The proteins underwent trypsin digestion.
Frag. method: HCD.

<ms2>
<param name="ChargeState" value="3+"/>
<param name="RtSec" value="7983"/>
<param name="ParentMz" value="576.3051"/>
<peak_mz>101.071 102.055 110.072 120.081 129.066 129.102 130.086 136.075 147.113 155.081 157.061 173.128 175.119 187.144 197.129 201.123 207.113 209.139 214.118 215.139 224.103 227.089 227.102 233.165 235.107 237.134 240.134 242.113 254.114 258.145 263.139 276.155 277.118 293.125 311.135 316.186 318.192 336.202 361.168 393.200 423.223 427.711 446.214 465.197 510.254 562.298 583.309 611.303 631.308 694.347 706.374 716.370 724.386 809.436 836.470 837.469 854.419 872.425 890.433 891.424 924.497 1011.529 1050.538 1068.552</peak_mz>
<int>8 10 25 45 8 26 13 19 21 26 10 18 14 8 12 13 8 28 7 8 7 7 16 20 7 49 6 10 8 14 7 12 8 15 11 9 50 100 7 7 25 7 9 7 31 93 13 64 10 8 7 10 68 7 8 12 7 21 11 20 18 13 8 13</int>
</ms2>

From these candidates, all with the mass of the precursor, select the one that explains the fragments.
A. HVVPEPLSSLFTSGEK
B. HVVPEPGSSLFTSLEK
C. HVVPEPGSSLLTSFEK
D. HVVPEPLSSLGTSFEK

C (HVVPEPGSSLLTSFEK). b and y ions matched in the spectrum: 7 for A, 13 for B, 16 for C and 10 for D.

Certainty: almost certain, 99%
Peaks accounted for: [(147.113, "y1"), (276.155, "y2"), (423.223, "y3"), (510.254, "y4"), (611.303, "y5"), (724.386, "y6"), (837.469, "y7"), (924.497, "y8"), (1011.529, "y9"), (1068.552, "y10"), (583.309, "y11++"), (237.134, "b2"), (336.202, "b3"), (562.298, "b5"), (716.370, "b7"), (890.433, "b9"), (129.102, "y1-H2O"), (130.086, "y1-NH3"), (258.145, "y2-H2O"), (706.374, "y6-H2O"), (1050.538, "y10-H2O"), (318.192, "b3-H2O"), (393.200, "b8-H2O++"), (872.425, "b9-H2O"), (209.139, "a2"), (155.081, "int PG"), (173.128, "int SL-CO"), (187.144, "int LT-CO"), (197.129, "int VP"), (201.123, "int SL"), (207.113, "int SF-CO"), (215.139, "int LT"), (224.103, "int PGS-H2O"), (227.102, "int PE"), (235.107, "int SF"), (242.113, "int PGS"), (277.118, "int FE"), (465.197, "int TSFE"), (102.055, "immonium E"), (110.072, "immonium H"), (120.081, "immonium F")]